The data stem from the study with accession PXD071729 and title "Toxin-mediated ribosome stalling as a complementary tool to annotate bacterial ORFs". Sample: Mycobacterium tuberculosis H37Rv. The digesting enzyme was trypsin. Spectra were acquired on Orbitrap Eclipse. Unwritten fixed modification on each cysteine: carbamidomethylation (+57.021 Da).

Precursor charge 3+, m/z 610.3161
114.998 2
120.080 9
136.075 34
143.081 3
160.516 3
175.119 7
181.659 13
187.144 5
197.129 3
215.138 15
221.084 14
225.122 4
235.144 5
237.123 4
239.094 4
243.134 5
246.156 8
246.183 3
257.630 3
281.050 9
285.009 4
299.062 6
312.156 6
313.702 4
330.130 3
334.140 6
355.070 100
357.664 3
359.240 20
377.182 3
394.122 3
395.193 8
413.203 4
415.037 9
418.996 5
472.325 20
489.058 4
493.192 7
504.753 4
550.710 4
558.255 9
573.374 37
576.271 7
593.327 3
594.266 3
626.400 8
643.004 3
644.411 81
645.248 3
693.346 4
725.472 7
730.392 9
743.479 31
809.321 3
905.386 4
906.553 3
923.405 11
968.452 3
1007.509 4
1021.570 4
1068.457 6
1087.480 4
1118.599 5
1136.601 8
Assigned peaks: 136.075 immonium Y, 175.119 y1, 215.138 a2, 225.122 b2-H2O, 243.134 b2, 246.156 y2, 312.156 b3-H2O, 313.702 y6-H2O^2, 330.130 internal VDD, 359.240 y3, 394.122 internal DDY, 413.203 b4-H2O, 472.325 y4, 493.192 internal YVDD, 573.374 y5, 576.271 b5-H2O, 626.400 y6-H2O, 644.411 y6, 693.346 b6, 725.472 y7-H2O, 743.479 y7, 905.386 b8-H2O, 923.405 b8, 1021.570 y9, 1068.457 b9-H2O, 1136.601 y10
Suggested sequence: ELSTYVDDYVATLIAR
Estimated confidence: 99%
Other contenders: none
Mods: none; Chemical formula: C82H129N19O28; Theoretical neutral mass: 1827.9254 Da; Mass error: +0.6 ppm; Explained intensity: 55%; Cleavages seen: 11 of 15; Protein's organism: Mycobacterium tuberculosis; Order not shown by the fragments: E1-L2, S3-V6